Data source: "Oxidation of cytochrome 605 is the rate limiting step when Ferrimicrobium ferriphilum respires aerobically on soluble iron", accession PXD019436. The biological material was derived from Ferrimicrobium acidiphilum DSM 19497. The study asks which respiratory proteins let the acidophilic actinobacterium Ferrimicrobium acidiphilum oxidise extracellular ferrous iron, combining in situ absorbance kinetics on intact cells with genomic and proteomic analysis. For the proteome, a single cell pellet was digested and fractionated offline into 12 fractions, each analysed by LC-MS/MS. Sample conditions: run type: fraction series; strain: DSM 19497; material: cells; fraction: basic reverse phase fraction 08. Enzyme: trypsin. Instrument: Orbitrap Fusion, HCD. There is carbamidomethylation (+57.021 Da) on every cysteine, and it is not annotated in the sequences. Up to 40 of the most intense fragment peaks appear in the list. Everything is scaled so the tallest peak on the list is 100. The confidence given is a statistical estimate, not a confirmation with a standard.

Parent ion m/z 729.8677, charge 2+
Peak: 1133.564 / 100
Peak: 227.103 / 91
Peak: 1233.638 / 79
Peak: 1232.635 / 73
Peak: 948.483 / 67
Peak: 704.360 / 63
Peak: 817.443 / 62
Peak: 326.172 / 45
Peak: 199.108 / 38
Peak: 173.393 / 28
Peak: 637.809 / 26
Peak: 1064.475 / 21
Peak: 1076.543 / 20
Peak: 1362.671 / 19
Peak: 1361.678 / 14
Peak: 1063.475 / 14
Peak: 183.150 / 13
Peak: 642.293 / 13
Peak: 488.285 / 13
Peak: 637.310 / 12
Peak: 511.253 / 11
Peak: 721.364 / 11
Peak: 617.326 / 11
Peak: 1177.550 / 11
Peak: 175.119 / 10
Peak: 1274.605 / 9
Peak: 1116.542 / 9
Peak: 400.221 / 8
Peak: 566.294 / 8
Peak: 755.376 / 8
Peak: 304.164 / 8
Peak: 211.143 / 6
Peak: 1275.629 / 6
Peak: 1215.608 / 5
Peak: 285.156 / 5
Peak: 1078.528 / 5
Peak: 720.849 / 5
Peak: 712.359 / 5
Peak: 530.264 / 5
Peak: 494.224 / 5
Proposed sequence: PEVGQMISEAIER
Chance of being right: 99%
PTMs: none
Formula: C61H103N17O22S
Mass error: +1.7 ppm
Explained intensity: 81%
Cleavages seen: 11 of 12
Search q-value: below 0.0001
Protein: Chaperonin GroEL (groL2, A0A0D8FWT3)
Protein positions: 154-166
Species: Ferrimicrobium acidiphilum
Specificity: one end was not made by the enzyme
Fragment matches: y_10 (1133.564), b_2 (227.103), y_11 isotope (1233.638), y_11 (1232.635), y_8 (948.483), y_6 (704.360), y_7 (817.443), b_3 (326.172), a_2 (199.108), y_9 (1076.543), y_12 isotope (1362.671), y_12 (1361.678), b_6 (642.293), y_4 (488.285), b_5 (511.253), y_5 (617.326), y_1 (175.119), y_10-NH3 (1116.542), y_3-NH3 (400.221), b_7 (755.376), y_2 (304.164), y_11-NH3 (1215.608), internal-VGQ (285.156), y_9-NH3++ (530.264), b_5-NH3 (494.224)